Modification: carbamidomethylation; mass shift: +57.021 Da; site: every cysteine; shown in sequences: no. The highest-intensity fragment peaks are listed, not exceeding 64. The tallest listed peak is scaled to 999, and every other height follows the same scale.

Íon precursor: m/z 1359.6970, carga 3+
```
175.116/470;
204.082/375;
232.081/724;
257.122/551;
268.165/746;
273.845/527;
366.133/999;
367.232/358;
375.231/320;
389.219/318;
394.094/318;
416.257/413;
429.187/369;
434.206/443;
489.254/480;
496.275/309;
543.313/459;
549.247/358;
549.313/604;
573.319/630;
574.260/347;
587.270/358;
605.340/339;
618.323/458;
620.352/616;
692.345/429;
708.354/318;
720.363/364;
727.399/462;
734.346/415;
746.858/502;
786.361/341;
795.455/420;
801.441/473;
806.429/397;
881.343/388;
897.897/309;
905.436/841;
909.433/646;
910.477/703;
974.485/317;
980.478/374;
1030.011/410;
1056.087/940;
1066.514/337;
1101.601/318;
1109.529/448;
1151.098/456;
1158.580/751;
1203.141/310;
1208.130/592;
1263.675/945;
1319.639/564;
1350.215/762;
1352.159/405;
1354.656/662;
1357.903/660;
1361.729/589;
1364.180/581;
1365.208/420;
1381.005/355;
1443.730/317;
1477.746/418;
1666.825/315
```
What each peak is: 175.12 -> y1 +R, 375.23 -> y3 +LS, 618.32 -> y5 +NE, 909.43 -> y7 +YQ, 980.48 -> y8 +A, 549.31 -> b5, 620.35 -> b6 +A, 1158.58 -> b22^2, 1208.13 -> b23^2 +V
Possible sequences:
#1 VIAHQAALAVYTHEIGPDETAQVIAQELQAYQNELSR | 90%
Mods: none; Intensity explained: 16%; Bonds covered: 9 of 36; From protein: Tail tubular protein A (gp33, A9J7B9); Residues the ladder does not order: V1-Q5, A7-Q22, I24-Q29, Y31-Q32, N33-E34, L35-S36

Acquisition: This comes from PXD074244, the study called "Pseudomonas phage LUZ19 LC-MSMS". Origin (species): Pseudomonas phage LUZ19. Digestion of the proteins employed trypsin. The instrument in this experiment was impact II.